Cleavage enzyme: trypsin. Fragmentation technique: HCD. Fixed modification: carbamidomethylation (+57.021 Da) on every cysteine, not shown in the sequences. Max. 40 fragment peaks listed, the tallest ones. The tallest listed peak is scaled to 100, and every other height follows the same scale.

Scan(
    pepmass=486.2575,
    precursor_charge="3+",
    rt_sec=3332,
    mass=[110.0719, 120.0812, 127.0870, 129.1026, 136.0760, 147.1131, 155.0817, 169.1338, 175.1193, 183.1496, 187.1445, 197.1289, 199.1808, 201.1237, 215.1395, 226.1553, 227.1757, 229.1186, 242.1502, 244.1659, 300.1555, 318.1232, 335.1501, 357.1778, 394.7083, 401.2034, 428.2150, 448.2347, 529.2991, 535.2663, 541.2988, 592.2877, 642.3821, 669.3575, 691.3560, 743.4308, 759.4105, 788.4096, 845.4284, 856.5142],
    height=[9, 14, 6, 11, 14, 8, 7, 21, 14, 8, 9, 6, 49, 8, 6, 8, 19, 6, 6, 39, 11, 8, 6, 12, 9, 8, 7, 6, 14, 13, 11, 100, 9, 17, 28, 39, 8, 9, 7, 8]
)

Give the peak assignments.
175.1193 (y1), 335.1501 (y2), 448.2347 (y3), 535.2663 (y4), 592.2877 (y5), 691.3560 (y6), 788.4096 (y7), 394.7083 (y7²⁺), 845.4284 (y8), 242.1502 (b2), 357.1778 (b3), 541.2988 (b5), 669.3575 (b7), 318.1232 (y2-NH3), 127.0870 (int GP-CO), 155.0817 (int GP), 169.1338 (int PV-CO), 197.1289 (int PV), 201.1237 (int SL), 229.1186 (int DL), 300.1555 (int DLA), 428.2150 (int QDLA)

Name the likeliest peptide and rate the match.
LQDLAAGPVGSLCR
Confidence: 0.99
Other candidates: none

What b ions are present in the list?
b2, b3, b5 and b7.

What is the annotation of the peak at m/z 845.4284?
m/z 845.4284: y8, the last 8 residues (GPVGSLCR), charge 1+.

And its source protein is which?
Protein NCBP2AS2 (NCBP2AS2, Q69YL0), residues 51 to 64.

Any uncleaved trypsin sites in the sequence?
None present.